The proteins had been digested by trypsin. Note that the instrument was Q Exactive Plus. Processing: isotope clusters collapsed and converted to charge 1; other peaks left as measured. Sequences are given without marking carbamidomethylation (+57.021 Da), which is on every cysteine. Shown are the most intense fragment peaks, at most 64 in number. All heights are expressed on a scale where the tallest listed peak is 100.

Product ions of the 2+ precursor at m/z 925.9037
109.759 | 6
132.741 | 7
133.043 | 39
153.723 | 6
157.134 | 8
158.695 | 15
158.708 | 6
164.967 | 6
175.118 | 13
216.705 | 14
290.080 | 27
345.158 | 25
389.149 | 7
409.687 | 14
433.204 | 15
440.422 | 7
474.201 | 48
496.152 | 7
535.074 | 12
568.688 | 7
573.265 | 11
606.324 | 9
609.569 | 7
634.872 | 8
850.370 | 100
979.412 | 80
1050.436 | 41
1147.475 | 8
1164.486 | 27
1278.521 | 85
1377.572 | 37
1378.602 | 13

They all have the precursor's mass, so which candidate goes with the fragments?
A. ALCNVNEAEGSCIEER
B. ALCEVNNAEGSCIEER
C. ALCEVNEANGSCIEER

Choice B (ALCEVNNAEGSCIEER).

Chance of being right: 99%
Ions assigned: 850.37 y7 | 1278.52 y11 | 979.41 y8 | 474.20 b4 | 1050.44 y9 | 133.04 Imm-C(cam) | 290.08 CE internal | 1164.49 y10 | 345.16 b3 | 433.20 y3 | 175.12 y1 | 573.27 b5 | 157.13 a2 | 1147.48 y10-NH3 | 389.15 CEV internal